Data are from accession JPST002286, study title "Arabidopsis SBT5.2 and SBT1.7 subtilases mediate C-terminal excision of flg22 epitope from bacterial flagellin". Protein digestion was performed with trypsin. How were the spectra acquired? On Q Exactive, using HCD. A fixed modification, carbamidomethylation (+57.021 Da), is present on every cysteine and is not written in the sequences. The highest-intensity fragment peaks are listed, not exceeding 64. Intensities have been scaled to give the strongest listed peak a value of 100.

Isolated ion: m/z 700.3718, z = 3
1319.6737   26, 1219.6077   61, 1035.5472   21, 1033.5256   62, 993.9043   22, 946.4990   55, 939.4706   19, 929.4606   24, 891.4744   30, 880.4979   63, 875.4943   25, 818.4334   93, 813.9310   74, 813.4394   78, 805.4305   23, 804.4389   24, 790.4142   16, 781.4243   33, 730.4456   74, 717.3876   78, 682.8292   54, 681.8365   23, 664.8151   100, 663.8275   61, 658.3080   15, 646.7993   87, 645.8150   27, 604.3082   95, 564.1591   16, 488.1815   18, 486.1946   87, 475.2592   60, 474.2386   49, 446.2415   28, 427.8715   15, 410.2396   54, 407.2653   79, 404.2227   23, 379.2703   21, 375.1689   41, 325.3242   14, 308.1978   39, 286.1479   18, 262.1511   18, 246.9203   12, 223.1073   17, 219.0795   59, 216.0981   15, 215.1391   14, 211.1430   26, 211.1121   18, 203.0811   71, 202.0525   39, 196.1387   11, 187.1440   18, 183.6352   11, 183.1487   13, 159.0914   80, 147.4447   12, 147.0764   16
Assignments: y2+ at 262.15; y4+ at 404.22; y5+ at 475.26; y6+ at 604.31; y7+ at 717.39; y8+ at 818.43; y9+ at 946.50; y10+ at 1033.53; y11+ at 1219.61; y15++ at 813.44; y17++ at 891.47; b2+ at 219.08; b4+ at 375.17; b5+ at 474.24; b8+ at 781.42; b9+ at 880.50; y9-NH3+ at 929.46; y15-H2O++ at 804.44; b5-CH4SO+ at 410.24; a5+ at 446.24; int PL-CO at 183.15; int TL-CO at 187.14; int PL at 211.14; int TL at 215.14; int SQ at 216.10; int PPL at 308.20; int VPPL at 407.27; Imm-W at 159.09
Ranked matches: {"AM[Oxidation]VGVPPLVWSQTLEAAASR": "99%"}
Mods: oxidation on M2; Chemical formula: C93H151N25O28S; Monoisotopic mass: 2098.0881 Da; Share of listed intensity explained: 55%; Bonds covered: 14 of 19; Precursor neutral mass: 2098.094 Da; Stretches of unproven order: A1-M2, P6-L8, S19-R20